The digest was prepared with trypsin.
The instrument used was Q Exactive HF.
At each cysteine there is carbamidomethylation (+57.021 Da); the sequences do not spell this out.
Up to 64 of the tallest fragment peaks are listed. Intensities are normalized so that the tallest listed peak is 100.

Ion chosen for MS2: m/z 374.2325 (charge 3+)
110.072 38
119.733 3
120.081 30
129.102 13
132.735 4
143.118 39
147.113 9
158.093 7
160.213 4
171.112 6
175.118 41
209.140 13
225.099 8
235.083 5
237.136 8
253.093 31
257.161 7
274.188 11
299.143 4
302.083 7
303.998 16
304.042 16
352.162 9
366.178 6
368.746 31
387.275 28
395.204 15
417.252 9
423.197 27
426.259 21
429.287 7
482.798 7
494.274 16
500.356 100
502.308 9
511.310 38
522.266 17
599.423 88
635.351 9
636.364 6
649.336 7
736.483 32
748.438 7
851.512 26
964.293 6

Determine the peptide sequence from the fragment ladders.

The precursor at m/z 374.2325, charge 3+, has a neutral mass of 1119.676 Da.

The y series is read from the C-terminus and starts from water plus a proton (19.018):
y1 175.118: +156.100 = R
y2 274.188: +99.070 = V
y3 387.275: +113.087 = L/I
y4 500.356: +113.081 = L/I
y5 599.423: +99.067 = V
y6 736.483: +137.060 = H
y7 851.512: +115.029 = D
Last y ion to MH+: 269.17 = tentatively L/I + R, order unknown

That gives [gap 269.17]DHVLLVR; these steps do not settle the rest. Mass does not tell L from I, so L stands for either.

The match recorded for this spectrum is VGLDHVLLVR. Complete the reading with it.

VGL accounts for the 269.17 gap (calc. 269.174).
The whole peptide comes to 1119.676 Da, against 1119.676 measured.

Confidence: almost certain
Interpreted peaks:
110.072 → immonium H
129.102 → a2
143.118 → int. GL-CO
158.093 → y1-NH3
171.112 → int. GL
175.118 → y1
209.140 → int. HV-CO
225.099 → int. DH-CO
237.136 → int. HV
253.093 → int. DH
257.161 → y2-NH3
274.188 → y2
352.162 → int. DHV
366.178 → int. LDH
368.746 → y6++
387.275 → y3
417.252 → y7-H2O++
423.197 → int. GLDH
426.259 → y7++
482.798 → y8++
494.274 → a5
500.356 → y4
502.308 → y9-H2O++
511.310 → y9++
522.266 → b5
599.423 → y5
736.483 → y6
851.512 → y7